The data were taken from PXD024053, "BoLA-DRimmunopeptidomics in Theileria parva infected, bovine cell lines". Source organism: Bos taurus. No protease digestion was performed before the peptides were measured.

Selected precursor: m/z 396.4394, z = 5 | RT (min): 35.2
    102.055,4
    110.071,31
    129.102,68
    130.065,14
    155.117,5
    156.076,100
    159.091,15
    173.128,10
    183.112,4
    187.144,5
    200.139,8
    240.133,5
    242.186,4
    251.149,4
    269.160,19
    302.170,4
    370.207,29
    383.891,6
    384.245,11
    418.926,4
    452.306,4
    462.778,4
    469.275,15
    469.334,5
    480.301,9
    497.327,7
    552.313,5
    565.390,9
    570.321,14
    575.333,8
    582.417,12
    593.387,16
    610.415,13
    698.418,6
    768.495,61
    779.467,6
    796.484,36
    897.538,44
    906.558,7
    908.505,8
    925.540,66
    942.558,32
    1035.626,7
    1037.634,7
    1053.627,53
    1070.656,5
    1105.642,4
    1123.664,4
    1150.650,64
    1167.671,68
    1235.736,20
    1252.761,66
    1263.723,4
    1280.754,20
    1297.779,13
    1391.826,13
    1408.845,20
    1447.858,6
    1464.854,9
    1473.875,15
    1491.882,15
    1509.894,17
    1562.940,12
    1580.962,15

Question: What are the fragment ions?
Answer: 156.08 = y(1) +H, 269.16 = y(2) +L, 370.21 = y(3) +T, 469.28 = y(4) +V, 570.32 = y(5) +T, 698.42 = y(6) +K, 384.25 = b(3) +ARR, 497.33 = b(4) +L, 610.42 = b(5) +I, 796.48 = b(6) +W, 925.54 = b(7) +E, 1053.63 = b(8) +K, 1167.67 = b(9) +N, 1280.75 = b(10) +L, 1408.85 = b(11) +K, 1509.89 = b(12) +T, 251.15 = y(2)-H2O, 552.31 = y(5)-H2O, 480.30 = b(4)-NH3, 593.39 = b(5)-NH3, 779.47 = b(6)-NH3, 908.51 = b(7)-NH3, 1035.63 = b(8)-H2O, 1150.65 = b(9)-NH3, 575.33 = b(9)-H2O++, 1263.72 = b(10)-NH3, 1391.83 = b(11)-NH3, 1491.88 = b(12)-H2O, 469.33 = a(4), 582.42 = a(5), 768.50 = a(6), 897.54 = a(7), 1252.76 = a(10), 242.19 = int(LK), 302.17 = int(TVT), 102.06 = immonium E, 110.07 = immonium H, 159.09 = immonium W

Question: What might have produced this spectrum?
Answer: ARRLIWEKNLKTVTLH (99%)

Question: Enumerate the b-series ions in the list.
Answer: b3, b4, b5, b6, b7, b8, b9, b10, b11 and b12.

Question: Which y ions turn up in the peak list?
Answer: y1, y2, y3, y4, y5 and y6.